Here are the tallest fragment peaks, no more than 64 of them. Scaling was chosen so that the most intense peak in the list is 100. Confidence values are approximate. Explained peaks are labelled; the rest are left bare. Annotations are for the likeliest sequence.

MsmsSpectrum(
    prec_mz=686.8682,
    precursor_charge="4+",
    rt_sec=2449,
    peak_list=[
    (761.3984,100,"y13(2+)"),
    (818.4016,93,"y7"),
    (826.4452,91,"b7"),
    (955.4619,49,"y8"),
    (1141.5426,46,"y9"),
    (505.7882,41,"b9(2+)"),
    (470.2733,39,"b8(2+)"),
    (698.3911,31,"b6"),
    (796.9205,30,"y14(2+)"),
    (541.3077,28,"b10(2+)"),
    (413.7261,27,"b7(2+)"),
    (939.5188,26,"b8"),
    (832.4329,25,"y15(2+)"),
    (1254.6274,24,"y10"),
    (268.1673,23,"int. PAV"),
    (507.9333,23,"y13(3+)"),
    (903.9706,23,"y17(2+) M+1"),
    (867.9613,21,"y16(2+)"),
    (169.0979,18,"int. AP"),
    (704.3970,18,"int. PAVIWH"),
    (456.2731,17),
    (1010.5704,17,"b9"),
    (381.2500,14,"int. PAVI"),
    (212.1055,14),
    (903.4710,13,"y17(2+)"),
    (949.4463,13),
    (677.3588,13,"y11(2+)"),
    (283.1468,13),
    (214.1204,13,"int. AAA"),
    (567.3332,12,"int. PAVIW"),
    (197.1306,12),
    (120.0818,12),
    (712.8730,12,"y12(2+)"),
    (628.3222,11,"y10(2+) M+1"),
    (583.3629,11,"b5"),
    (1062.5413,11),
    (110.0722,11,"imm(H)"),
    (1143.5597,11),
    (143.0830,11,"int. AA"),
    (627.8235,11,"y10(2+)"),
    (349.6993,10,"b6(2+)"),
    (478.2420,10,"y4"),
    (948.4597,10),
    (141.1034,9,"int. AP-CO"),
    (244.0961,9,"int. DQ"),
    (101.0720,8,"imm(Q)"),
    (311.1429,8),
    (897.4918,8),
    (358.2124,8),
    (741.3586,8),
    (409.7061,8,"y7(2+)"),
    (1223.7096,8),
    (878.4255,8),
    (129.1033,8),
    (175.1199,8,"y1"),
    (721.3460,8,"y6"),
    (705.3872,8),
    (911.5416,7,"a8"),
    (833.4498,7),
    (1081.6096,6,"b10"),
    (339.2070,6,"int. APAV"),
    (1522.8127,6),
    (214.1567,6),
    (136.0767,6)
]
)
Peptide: IRELADQLAAAAPAVIWHPGWMTAR
ID confidence: 99%
Close rivals: nothing close
Theoretical neutral mass: 2743.4381 Da; Share of listed intensity explained: 83%; Bond coverage: 17 of 24; Measured neutral mass: 2743.444 Da; Stretches of unproven order: I1-A5, G20-W21, M22-A24

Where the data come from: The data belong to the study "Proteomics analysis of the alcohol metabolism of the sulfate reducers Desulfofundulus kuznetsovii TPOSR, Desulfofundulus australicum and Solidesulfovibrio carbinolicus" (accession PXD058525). Sample details: material: cells; genotype: wild type; treatment: electron donor: methanol; dose: 20 mM; medium: sulfate basal medium with cobalt and vitamin B12; time: mid-exponential phase. Proteins were proteolysed with trypsin. Acquisition: HCD on Orbitrap Exploris 480.